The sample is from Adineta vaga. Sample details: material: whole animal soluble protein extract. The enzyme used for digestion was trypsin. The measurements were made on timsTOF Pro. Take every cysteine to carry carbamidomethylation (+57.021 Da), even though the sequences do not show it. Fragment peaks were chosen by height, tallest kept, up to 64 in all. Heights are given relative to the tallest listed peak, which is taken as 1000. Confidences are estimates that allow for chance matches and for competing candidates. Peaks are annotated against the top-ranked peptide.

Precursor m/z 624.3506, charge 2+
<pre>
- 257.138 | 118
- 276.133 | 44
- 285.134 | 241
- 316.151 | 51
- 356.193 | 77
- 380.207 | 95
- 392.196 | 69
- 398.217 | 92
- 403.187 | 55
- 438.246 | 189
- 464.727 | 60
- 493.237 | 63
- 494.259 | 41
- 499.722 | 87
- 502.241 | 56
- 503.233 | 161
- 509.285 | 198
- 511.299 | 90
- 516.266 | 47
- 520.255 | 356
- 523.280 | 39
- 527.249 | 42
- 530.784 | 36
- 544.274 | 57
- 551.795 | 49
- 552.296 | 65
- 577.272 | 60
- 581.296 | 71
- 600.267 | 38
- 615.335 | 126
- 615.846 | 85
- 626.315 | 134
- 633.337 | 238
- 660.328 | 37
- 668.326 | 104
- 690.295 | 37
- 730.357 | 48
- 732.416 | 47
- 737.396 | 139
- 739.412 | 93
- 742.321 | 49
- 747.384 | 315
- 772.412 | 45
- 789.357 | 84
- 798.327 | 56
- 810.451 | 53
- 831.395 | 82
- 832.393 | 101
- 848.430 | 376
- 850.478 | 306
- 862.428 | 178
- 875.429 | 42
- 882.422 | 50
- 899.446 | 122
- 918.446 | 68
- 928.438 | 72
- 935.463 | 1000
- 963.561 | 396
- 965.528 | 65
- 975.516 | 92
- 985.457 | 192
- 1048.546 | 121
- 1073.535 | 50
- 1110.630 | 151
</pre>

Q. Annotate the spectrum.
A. 257.14 is a2, 285.13 is b2, 380.21 is b3-H2O, 398.22 is b3, 438.25 is y4, 509.29 is y5, 511.30 is b4, 737.40 is y7, 739.41 is b6, 810.45 is b7, 850.48 is y8, 963.56 is y9, 1110.63 is y10

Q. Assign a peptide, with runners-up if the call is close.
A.
1. HFIILDAPGHK (near certain, 99%)

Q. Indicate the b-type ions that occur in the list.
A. b2, b3, b4, b6 and b7.